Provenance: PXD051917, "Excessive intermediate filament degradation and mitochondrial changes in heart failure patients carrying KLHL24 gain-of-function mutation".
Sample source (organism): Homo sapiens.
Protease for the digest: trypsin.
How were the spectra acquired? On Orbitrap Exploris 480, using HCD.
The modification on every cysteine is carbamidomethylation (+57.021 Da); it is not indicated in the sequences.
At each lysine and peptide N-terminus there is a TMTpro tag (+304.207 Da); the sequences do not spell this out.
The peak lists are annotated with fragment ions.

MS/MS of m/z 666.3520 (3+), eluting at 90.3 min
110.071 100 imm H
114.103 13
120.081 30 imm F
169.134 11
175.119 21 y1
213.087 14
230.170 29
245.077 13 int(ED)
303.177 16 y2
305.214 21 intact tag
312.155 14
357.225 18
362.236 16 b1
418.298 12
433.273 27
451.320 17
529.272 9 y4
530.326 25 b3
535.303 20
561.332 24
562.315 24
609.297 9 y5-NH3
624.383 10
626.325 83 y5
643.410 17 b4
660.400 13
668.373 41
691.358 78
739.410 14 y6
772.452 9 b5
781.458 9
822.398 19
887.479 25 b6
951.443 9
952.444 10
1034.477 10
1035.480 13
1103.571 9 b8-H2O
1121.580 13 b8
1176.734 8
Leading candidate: GPALEDFSHLPPEQR - 99%
Modified residues: only the fixed ones
Theoretical neutral mass: 1996.0339 Da
Intensity explained: 49%
Species: Homo sapiens